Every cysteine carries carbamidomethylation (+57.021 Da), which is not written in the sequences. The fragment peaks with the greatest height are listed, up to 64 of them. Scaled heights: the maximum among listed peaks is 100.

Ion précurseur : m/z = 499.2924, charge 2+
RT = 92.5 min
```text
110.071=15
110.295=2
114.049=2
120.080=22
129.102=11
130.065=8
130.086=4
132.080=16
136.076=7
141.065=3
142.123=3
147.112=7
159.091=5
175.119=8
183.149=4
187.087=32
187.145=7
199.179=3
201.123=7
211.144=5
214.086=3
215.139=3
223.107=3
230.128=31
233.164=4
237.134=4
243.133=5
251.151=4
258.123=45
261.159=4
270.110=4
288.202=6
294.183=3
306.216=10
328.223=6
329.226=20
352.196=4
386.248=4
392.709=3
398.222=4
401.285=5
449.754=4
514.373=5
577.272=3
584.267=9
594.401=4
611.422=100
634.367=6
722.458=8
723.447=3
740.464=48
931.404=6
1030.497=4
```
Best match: AWEPLLLR, firm
Mods: none; Precursor mass error: -5.4 ppm; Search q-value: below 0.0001; Protein: procollagen-proline 3-dioxygenase (P3h3, A0A8C2LBU3); Position in protein: 108-115; Organism: Cricetulus griseus; Order taken from the database: A1-W2
Labelled peaks:
ion	m/z
y1	175.119
y2	288.202
y3	401.285
y4	514.373
y5	611.422
y5++	306.216
y6	740.464
b2	258.123
y5-NH3	594.401
y6-H2O	722.458
y6-NH3	723.447
a2	230.128
PL-CO internal	183.149
PL internal	211.144
imm W	159.091

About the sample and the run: Sample: Cricetulus griseus. The sample: strain: CHO-K1 (monoclonal antibody producing); material: cells; medium: SFM-II; treatment: temperature shift to 31 °C. Enzyme: trypsin. For these measurements the instrument was Orbitrap Eclipse and fragmentation was done by HCD.